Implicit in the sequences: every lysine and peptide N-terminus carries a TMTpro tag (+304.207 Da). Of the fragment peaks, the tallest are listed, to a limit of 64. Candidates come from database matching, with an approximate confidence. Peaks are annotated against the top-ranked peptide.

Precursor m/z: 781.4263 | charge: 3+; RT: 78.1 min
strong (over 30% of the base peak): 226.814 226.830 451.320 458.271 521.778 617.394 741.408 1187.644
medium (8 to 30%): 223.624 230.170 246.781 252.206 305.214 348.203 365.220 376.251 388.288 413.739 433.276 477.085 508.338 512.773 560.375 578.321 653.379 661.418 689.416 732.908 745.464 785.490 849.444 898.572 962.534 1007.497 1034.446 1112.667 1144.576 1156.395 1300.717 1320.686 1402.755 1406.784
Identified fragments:
458.271: y4
849.444: y7 +LYN[Deamidated]
962.534: y8 +I
1187.644: y10 +PQ
1300.717: y11 +L
376.251: b1 +A
560.375: b3 +IA
689.416: b4 +E
413.739: b5^2+ +H
521.778: b7^2+ +TD
578.321: b8^2+ +L
512.773: b7-H2O^2+
661.418: a4
305.214: cleaved tag
Suggested sequence: AIAEHTDLPQILYN[Deamidated]VPSR, 0.98
Mass error: -1.4 ppm; Intensity explained: 31%; Backbone bonds with an ion: 9 of 17

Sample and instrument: Digest: trypsin. Run on Orbitrap Fusion Lumos.